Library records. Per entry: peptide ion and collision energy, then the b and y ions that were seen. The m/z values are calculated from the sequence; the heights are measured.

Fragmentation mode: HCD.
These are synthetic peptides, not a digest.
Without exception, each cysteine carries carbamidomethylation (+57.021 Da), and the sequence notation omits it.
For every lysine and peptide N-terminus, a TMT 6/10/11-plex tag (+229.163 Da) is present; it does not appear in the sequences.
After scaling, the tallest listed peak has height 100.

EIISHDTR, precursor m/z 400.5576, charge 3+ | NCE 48
[175.119,40%] "y1"
[264.630,2%] "y4^2"
[276.167,52%] "y2"
[359.213,100%] "b1"
[391.194,6%] "y3"
[472.297,23%] "b2"
[528.253,1%] "y4"
[585.381,3%] "b3"
[615.284,2%] "y5"

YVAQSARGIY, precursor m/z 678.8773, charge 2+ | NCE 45
[182.081,15%] "y1"
[295.165,3%] "y2"
[393.234,100%] "b1"
[492.302,65%] "b2"
[503.288,16%] "b7^2"
[508.288,9%] "y4"
[531.798,5%] "b8^2"
[563.339,67%] "b3"
[579.325,12%] "y5"
[666.357,10%] "y6"
[691.398,41%] "b4"
[778.430,22%] "b5"
[794.416,7%] "y7"
[849.467,13%] "b6"
[865.453,17%] "y8"
[964.521,18%] "y9"

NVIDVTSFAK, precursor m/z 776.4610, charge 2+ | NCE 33
[344.213,69%] "b1"
[376.276,42%] "y1"
[443.282,74%] "b2"
[447.313,31%] "y2"
[556.366,39%] "b3"
[594.381,22%] "y3"
[671.393,100%] "b4"
[681.413,29%] "y4"
[770.461,32%] "b5"
[782.461,44%] "y5"
[871.509,13%] "b6"
[881.529,45%] "y6"
[958.541,9%] "b7"
[996.556,27%] "y7"
[1105.609,3%] "b8"
[1109.640,19%] "y8"
[1176.646,6%] "b9"
[1208.709,7%] "y9"

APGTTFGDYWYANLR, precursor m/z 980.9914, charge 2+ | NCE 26
[175.119,8%] "y1"
[288.203,2%] "y2"
[301.207,100%] "b1"
[398.260,1%] "b2"
[402.246,2%] "y3"
[455.282,2%] "b3"
[473.283,3%] "y4"
[556.329,5%] "b4"
[636.346,3%] "y5"
[657.377,5%] "b5"
[804.445,3%] "b6"
[830.891,52%] "y14^2"
[976.494,29%] "b8"
[985.489,38%] "y7"
[1139.557,4%] "b9"
[1157.537,4%] "y9"
[1304.606,2%] "y10"
[1325.636,2%] "b10"
[1660.775,10%] "y14"

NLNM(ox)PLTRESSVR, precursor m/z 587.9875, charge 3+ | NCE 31
[175.119,100%] "y1"
[274.187,7%] "y2"
[344.213,16%] "b1"
[361.219,3%] "y3"
[367.201,6%] "y6^2"
[417.725,3%] "y7^2"
[448.251,21%] "y4"
[457.297,17%] "b2"
[522.793,23%] "y9^2"
[571.340,57%] "b3"
[577.294,19%] "y5"
[593.334,6%] "b8^2"
[653.333,7%] "y11^2"
[657.856,9%] "b9^2"
[701.372,9%] "b10^2"
[709.875,9%] "y12^2"
[718.376,32%] "b4"
[744.888,34%] "b11^2"
[794.422,55%] "b12^2"

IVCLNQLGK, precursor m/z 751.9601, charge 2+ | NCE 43
[343.254,100%] "b1"
[376.276,22%] "y1"
[433.297,49%] "y2"
[442.323,44%] "b2"
[546.381,21%] "y3"
[602.353,35%] "b3"
[674.440,8%] "y4"
[715.437,10%] "b4"
[788.483,10%] "y5"
[829.480,13%] "b5"
[901.567,4%] "y6"
[957.539,9%] "b6"
[1061.598,4%] "y7"
[1070.623,2%] "b7"
[1160.666,3%] "y8"

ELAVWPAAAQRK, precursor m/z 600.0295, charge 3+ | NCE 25
[359.213,67%] "b1"
[376.276,33%] "y1"
[472.297,33%] "b2"
[485.803,67%] "y7^2"
[543.334,33%] "b3"
[578.843,33%] "y8^2"
[628.377,33%] "y9^2"
[642.402,100%] "b4"
[663.896,67%] "y10^2"
[720.438,100%] "y11^2"
[828.482,100%] "b5"
[970.600,67%] "y7"

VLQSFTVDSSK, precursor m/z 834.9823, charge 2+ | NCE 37
[329.239,21%] "b1"
[376.276,100%] "y1"
[442.323,11%] "b2"
[463.308,5%] "y2"
[550.340,16%] "y3"
[570.381,8%] "b3"
[657.413,5%] "b4"
[665.367,7%] "y4"
[764.435,5%] "y5"
[804.482,5%] "b5"
[865.483,7%] "y6"
[905.529,4%] "b6"
[1004.598,2%] "b7"
[1012.551,3%] "y7"
[1099.583,6%] "y8"
[1119.625,5%] "b8"
[1227.642,2%] "y9"
[1293.689,2%] "b10"
[1340.726,4%] "y10"

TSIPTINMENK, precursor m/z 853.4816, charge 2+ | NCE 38
[331.218,26%] "b1"
[376.276,20%] "y1"
[418.250,100%] "b2"
[490.319,25%] "y2"
[531.334,56%] "b3"
[588.318,2%] "y8^2"
[619.361,13%] "y3"
[628.387,2%] "b4"
[729.434,10%] "b5"
[750.402,11%] "y4"
[842.518,5%] "b6"
[864.445,17%] "y5"
[956.561,5%] "b7"
[977.529,7%] "y6"
[1078.576,4%] "y7"
[1087.602,2%] "b8"
[1175.629,46%] "y8"
[1216.645,2%] "b9"
[1288.713,2%] "y9"
[1330.687,2%] "b10"
[1375.745,4%] "y10"

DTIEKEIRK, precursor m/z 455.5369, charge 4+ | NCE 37
[266.692,2%] "y2^2"
[323.234,100%] "y3^2"
[345.197,13%] "b1"
[376.276,25%] "y1"
[377.925,12%] "y5^3"
[387.755,4%] "y4^2"
[446.245,21%] "b2"
[458.634,2%] "y7^3"
[481.957,3%] "b8^3"
[492.317,22%] "y8^3"
[523.318,23%] "b5^2"
[559.329,15%] "b3"
[587.840,71%] "b6^2"
[644.382,4%] "b7^2"
[688.371,7%] "b4"

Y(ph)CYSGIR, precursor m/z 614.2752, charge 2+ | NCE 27
[175.119,100%] "y1"
[288.203,15%] "y2"
[345.224,25%] "y3"
[432.257,12%] "y4"
[473.200,8%] "b1"
[595.320,3%] "y5"
[633.231,6%] "b2"
[755.350,4%] "y6"
[796.294,7%] "b3"
[883.326,9%] "b4"
[940.347,15%] "b5"
[1053.431,23%] "b6"